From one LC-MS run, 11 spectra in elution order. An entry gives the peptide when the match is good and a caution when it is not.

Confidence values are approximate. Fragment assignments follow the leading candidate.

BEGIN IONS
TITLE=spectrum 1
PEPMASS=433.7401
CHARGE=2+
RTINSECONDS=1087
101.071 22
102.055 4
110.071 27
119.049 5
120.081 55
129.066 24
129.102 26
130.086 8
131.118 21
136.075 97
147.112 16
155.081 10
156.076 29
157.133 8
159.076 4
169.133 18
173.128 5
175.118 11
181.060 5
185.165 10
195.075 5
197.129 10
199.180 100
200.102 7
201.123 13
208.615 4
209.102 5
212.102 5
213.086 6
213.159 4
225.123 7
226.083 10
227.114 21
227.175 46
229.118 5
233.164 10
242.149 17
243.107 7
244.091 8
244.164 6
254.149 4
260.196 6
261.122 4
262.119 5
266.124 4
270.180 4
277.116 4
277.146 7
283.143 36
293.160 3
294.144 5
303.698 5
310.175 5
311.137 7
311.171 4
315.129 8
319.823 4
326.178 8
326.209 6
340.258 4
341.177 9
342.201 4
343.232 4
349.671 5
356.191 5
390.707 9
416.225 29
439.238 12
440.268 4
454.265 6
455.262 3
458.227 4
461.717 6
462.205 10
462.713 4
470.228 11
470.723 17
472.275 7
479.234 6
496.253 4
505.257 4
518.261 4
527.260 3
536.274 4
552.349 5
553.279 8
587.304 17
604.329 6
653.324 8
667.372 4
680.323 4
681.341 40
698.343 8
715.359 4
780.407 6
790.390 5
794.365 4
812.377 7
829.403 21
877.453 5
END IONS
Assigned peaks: 156.076: y1, 110.071: H immonium, 129.066: b2, 101.071: a2, 227.114: y2, 326.178: y3, 315.129: b4, 200.102: b3, 209.102: y2-H2O, 552.349: y5, 667.372: y6
Match: AGADIIVAH
Probability: 75%

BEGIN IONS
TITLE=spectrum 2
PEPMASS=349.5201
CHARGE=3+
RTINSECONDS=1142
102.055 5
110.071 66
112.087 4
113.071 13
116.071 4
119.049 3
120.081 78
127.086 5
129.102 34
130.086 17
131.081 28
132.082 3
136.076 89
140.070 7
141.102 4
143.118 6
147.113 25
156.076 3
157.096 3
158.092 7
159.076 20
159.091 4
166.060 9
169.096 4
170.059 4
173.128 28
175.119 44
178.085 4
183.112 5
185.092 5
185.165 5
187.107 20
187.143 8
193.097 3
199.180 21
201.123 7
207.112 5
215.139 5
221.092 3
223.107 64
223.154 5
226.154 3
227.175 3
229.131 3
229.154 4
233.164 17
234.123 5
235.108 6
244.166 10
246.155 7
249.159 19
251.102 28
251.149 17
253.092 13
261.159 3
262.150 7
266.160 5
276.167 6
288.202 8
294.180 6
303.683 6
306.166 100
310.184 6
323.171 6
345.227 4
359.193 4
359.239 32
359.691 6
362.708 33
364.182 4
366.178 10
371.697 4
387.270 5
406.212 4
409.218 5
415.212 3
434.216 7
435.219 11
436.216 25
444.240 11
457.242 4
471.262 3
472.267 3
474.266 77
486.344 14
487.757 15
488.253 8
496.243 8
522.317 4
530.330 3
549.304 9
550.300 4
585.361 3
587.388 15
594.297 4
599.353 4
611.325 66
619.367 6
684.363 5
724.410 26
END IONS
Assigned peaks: 306.166: y5++, 136.076: Y immonium, 474.266: y4, 110.071: H immonium, 611.325: y5, 223.107: internal SY-CO, 175.119: y1, 362.708: y6++, 359.239: y3, 251.102: internal SY, 131.081: a2, 724.410: y6, 436.216: b8++, 159.076: b2, 251.149: internal LH, 487.757: y8++, 253.092: internal HD, 435.219: b4, 444.240: y7++, 366.178: internal LHD, 246.155: y2, 158.092: y1-NH3, 223.154: internal LH-CO, 457.242: y4-NH3, 112.087: R-NH3 immonium, 594.297: y5-NH3, 229.131: y2-NH3
Match: ASYLHDLAR picked at isotope +1
Probability: 99%
Bond coverage: 8 of 8

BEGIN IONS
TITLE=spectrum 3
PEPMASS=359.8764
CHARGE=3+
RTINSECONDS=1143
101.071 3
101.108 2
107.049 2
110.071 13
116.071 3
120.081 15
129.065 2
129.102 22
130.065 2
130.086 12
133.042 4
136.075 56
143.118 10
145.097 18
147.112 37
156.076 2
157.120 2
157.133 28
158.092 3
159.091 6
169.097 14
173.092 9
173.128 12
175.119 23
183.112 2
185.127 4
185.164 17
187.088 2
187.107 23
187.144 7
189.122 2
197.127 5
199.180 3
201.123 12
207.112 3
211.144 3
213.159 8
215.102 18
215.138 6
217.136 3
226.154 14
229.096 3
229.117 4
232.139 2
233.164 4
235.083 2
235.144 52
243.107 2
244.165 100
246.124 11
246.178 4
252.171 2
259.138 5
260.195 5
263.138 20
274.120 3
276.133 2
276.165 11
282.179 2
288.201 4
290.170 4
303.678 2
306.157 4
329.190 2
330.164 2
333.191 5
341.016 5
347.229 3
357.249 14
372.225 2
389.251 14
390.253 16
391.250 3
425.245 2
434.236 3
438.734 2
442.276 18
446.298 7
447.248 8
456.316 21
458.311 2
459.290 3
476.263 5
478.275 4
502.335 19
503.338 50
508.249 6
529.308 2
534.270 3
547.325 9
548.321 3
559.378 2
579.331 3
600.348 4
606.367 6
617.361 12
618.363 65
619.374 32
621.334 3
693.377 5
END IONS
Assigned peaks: 244.165: a3, 157.133: a2, 175.119: y1, 442.276: y4, 110.071: H immonium, 447.248: y8++, 693.377: y6, 290.170: y5++, 185.127: b2, 288.201: y2, 579.331: y5, 158.092: y1-NH3, 438.734: y8-NH3++, 425.245: y4-NH3
Match: AISLNHPGIR
Probability: 70%

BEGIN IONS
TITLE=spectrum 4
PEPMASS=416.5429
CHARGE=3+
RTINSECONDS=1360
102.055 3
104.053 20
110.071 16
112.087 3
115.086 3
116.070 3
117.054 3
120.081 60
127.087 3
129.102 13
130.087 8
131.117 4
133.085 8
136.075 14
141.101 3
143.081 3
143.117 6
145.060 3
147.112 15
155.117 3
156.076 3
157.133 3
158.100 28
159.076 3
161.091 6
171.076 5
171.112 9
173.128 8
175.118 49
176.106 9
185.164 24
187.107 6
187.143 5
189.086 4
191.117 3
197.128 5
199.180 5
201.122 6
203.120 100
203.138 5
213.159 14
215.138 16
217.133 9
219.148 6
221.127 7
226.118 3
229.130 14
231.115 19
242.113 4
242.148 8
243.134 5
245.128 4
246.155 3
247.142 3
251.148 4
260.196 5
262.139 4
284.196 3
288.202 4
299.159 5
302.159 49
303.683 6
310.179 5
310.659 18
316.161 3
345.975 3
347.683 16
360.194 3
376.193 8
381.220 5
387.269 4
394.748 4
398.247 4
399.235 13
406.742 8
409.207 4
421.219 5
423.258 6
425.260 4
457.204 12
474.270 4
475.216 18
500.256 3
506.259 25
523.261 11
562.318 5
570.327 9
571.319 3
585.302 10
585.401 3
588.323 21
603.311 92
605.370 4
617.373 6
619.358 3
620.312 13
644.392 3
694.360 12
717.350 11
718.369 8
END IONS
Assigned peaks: 120.081: F immonium, 175.118: y1, 231.115: b2-H2O, 347.683: y5++, 110.071: H immonium, 694.360: y5, 221.127: a2, 299.159: y4++, 421.219: y6++, 500.256: y8++, 102.055: E immonium, 112.087: R-NH3 immonium
Match: FTSAFPH[Carbamidomethyl]VER
Probability: 30%
Other candidates: FTSAFPHVE[Carbamidomethyl]R (prob. 15%)
Too few site-determining ions to place the modification firmly.

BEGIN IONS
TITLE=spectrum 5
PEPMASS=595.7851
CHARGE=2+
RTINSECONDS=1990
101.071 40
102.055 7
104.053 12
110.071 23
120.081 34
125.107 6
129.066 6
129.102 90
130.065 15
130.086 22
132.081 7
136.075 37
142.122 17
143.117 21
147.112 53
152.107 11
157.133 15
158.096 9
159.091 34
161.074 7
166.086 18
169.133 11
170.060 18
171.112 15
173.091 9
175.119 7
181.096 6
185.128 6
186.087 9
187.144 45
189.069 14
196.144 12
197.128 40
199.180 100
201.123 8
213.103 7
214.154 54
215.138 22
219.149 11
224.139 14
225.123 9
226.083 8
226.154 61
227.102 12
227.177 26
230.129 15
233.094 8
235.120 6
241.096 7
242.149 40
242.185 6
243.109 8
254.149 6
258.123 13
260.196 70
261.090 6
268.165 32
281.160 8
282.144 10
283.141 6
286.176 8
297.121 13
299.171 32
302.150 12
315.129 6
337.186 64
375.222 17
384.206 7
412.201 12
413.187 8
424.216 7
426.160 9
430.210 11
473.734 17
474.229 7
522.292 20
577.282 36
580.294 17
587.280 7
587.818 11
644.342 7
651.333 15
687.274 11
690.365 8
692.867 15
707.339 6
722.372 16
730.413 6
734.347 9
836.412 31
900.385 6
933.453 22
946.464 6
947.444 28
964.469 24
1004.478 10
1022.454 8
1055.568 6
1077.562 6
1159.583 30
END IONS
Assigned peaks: 129.102: y1-H2O, 147.112: y1, 101.071: Q immonium, 136.075: Y immonium, 120.081: F immonium, 159.091: W immonium, 130.086: y1-NH3, 230.129: a2, 258.123: b2, 1004.478: y8, 734.347: y5, 424.216: y3, 587.280: y4
Match: WAAQFYNYK
Probability: 90%
Error: +0.0 ppm; Bond coverage: 6 of 8

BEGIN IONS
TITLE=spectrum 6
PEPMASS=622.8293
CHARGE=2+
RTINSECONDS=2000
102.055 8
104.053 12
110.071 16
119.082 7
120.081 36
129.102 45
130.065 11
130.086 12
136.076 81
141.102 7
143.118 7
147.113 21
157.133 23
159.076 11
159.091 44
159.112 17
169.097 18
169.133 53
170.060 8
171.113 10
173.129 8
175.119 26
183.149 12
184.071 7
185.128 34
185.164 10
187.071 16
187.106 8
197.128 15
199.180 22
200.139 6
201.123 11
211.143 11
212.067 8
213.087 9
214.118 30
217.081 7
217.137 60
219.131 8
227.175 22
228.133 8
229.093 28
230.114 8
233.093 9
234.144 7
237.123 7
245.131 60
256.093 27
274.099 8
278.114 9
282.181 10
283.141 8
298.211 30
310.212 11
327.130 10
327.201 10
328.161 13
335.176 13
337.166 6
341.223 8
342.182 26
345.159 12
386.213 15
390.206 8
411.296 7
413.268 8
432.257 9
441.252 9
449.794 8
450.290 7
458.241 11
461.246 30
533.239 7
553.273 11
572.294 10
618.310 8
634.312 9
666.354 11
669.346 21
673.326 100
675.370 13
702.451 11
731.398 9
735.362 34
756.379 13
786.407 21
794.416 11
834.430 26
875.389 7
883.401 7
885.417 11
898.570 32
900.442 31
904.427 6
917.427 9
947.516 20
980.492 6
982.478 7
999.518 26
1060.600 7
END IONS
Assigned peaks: 673.326: y6, 217.137: a2, 245.131: b2, 461.246: y4, 175.119: y1, 999.518: y9, 786.407: y7, 328.161: y6-H2O++, 104.053: M immonium, 345.159: internal MVN, 458.241: b4, 327.201: internal VNL, 390.206: y3, 337.166: y6++
Match: LMVNLPDATNR picked at isotope +1
Probability: 99%
Bond coverage: 6 of 10

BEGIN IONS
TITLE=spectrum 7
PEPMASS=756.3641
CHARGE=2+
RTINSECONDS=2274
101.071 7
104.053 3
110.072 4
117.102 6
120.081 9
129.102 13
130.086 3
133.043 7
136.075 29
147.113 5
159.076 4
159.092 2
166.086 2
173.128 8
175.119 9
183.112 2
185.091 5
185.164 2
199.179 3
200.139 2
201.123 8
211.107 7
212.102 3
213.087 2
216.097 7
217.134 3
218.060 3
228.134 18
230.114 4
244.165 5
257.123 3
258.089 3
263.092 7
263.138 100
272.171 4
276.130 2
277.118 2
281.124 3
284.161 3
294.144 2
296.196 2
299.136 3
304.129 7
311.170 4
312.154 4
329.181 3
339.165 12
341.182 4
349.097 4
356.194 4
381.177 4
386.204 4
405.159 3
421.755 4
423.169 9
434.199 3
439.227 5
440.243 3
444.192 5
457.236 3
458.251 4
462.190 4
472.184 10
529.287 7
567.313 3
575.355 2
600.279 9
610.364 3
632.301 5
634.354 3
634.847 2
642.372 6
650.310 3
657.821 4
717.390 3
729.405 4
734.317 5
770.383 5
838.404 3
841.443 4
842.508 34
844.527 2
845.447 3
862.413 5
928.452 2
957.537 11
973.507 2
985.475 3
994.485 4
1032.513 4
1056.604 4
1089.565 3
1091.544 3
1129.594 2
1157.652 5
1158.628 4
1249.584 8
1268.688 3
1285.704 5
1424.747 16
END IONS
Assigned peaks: 263.138: y2, 136.075: Y immonium, 472.184: internal PDVC[Carbamidomethyl], 120.081: F immonium, 423.169: y3, 1249.584: b12, 216.097: internal SAG, 133.043: C(cam) immonium, 304.129: b3-H2O, 632.301: b7-H2O, 862.413: y7, 734.317: y6, 312.154: internal PDV, 1032.513: y9, 159.076: b2, 341.182: internal KPD, 329.181: internal SAGL, 405.159: y3-H2O, 650.310: b7, 294.144: a3, 166.086: y1
Match: GTYSAGLKPDVC[Carbamidomethyl]PF
Probability: 99%
Error: +0.7 ppm; Bond coverage: 7 of 13

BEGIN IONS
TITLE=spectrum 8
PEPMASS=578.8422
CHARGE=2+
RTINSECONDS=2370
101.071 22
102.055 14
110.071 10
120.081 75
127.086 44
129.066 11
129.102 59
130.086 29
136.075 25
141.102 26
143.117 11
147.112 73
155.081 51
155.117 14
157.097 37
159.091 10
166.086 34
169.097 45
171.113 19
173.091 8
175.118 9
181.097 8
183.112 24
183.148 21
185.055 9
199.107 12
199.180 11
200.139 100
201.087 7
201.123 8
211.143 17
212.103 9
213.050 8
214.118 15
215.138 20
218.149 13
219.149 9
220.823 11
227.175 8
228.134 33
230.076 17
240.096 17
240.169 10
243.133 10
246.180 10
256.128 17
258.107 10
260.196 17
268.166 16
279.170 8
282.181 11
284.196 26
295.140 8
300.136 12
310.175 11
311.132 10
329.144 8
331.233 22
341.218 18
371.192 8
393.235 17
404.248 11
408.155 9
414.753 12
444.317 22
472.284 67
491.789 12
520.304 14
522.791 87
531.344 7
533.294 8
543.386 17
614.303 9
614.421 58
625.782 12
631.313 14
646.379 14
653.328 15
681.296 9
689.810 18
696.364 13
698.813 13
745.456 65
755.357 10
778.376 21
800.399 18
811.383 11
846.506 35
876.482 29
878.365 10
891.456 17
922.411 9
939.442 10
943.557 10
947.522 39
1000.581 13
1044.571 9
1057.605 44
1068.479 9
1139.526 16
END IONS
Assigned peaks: 147.112: y1, 472.284: y9++, 745.456: y7, 129.102: a2, 614.421: y6, 1057.605: y11, 157.097: b2, 846.506: y8, 130.086: y1-NH3, 284.196: internal AVI, 444.317: y4, 331.233: y3, 543.386: y5, 256.128: internal GPT, 260.196: y2, 214.118: b3, 520.304: y11-H2O++, 1000.581: y10, 491.789: y10-H2O++, 414.753: y8-H2O++, 943.557: y9, 212.103: internal GGP
Match: VGGPTMAVIALK
Probability: 99%
Error: +1.1 ppm; Bond coverage: 11 of 11

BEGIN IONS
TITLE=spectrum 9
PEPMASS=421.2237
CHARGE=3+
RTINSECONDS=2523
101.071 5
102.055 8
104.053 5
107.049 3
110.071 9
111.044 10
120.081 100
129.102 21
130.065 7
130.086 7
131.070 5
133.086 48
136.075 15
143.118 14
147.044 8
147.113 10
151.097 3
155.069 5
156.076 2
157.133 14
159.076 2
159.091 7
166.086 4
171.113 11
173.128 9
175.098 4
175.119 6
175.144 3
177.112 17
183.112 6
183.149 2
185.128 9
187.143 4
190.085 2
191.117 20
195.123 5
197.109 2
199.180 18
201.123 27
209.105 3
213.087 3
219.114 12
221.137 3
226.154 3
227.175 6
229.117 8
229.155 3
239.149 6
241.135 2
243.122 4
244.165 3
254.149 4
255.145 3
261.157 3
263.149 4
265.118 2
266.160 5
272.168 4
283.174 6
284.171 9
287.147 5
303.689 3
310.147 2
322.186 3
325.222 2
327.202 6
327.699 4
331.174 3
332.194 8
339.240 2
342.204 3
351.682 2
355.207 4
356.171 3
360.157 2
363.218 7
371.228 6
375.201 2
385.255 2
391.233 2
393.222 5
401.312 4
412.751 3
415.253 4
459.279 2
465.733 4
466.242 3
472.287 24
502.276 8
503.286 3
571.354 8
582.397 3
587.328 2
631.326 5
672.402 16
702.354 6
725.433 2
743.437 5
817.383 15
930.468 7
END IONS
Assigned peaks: 120.081: F immonium, 129.102: y1-H2O, 191.117: a2, 817.383: y7, 219.114: b2, 147.113: y1, 284.171: y2, 110.071: H immonium, 502.276: y4, 332.194: b3, 102.055: E immonium, 930.468: y8, 130.086: y1-NH3, 702.354: y6, 266.160: y2-H2O, 631.326: y5, 465.733: y8++, 355.207: y3, 342.204: internal LLD, 356.171: internal FAH, 351.682: y6++
Match: FALLDAEFAHK
Probability: 99%
Error: -0.8 ppm; Bond coverage: 9 of 10

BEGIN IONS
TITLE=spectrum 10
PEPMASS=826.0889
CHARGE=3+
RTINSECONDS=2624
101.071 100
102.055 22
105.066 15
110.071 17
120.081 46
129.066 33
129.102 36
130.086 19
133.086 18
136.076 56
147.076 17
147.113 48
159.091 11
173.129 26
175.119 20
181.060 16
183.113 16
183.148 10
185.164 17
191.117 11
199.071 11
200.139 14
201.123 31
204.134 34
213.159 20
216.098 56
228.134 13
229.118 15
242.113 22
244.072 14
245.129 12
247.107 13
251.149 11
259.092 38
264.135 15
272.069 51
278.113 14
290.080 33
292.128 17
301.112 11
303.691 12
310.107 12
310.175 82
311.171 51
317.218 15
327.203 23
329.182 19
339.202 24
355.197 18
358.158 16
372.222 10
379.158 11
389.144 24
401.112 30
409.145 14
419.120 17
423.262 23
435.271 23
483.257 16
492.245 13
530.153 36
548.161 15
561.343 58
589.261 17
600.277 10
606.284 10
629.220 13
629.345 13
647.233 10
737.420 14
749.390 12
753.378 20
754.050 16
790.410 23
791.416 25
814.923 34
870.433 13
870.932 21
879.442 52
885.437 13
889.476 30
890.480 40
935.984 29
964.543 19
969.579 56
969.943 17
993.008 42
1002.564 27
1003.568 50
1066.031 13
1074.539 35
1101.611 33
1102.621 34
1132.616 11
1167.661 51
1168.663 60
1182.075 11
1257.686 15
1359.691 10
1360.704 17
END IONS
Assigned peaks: 101.071: Q immonium, 310.175: y2, 136.076: Y immonium, 879.442: y15++, 311.171: b3-H2O, 147.113: y1, 993.008: y17++, 129.102: y1-H2O, 1074.539: y18++, 814.923: y14++, 1102.621: y9 isotope, 1101.611: y9, 201.123: b2, 935.984: y16++, 173.129: a2, 423.262: y3, 102.055: E immonium, 870.932: y15-NH3++, 964.543: y8, 130.086: y1-NH3, 329.182: b3, 589.261: b5-NH3, 110.071: H immonium, 147.076: y2-NH3++, 183.113: b2-H2O, 1257.686: y11, 737.420: y6, 629.345: y11++, 1066.031: y18-NH3++, 492.245: b4, 749.390: y13-NH3++, 379.158: internal SQY, 1182.075: y20++, 606.284: b5
Match: ISQYNLENQEGVHNLSNIIYK
Probability: 99%
Error: +2.2 ppm; Bond coverage: 14 of 20

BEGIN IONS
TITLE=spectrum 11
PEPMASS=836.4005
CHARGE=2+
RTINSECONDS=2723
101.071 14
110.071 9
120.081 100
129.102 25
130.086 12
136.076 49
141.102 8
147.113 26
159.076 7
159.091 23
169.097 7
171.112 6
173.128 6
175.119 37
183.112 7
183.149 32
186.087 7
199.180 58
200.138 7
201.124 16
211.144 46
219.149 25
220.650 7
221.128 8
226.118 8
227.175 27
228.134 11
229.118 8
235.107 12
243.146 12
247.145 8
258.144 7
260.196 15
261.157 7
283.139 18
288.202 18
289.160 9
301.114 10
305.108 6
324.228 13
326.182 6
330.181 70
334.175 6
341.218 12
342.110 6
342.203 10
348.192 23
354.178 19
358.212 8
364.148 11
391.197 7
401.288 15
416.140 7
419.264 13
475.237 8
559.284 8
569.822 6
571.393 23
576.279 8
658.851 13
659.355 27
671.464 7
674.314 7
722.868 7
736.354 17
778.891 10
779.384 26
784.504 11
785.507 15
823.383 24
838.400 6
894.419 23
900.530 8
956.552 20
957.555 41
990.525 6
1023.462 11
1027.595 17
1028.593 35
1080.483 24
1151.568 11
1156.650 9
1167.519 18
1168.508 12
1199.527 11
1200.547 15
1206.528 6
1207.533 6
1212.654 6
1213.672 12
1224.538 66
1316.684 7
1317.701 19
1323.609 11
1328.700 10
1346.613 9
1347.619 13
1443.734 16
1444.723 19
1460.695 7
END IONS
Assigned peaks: 120.081: F immonium, 330.181: b3-H2O, 1224.538: y12, 175.119: y1, 1080.483: y10, 823.383: y7, 894.419: y8, 348.192: b3, 159.091: W immonium, 1167.519: y11, 736.354: y6, 201.124: b2, 1323.609: y13, 1023.462: y9, 289.160: y2, 475.237: y3, 183.112: b2-H2O, 391.197: internal SFVG, 334.175: internal SFV, 173.128: a2, 1207.533: y12-H2O isotope, 1206.528: y12-H2O
Match: LSFVGSGEASGGFWNR picked at isotope +1
Probability: 99%
Bond coverage: 12 of 15

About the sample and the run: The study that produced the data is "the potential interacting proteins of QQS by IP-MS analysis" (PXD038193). Derived from Arabidopsis thaliana. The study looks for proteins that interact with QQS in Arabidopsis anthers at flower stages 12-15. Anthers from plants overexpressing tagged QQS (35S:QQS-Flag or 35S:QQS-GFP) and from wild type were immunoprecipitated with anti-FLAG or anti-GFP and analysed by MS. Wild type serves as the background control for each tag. Experimental condition: material: anthers; time: flower stage 12-15; genotype: QQS overexpression (35S:QQS-Flag); extract: anti-FLAG immunoprecipitation. enzyme=trypsin. Acquired on LTQ with HCD.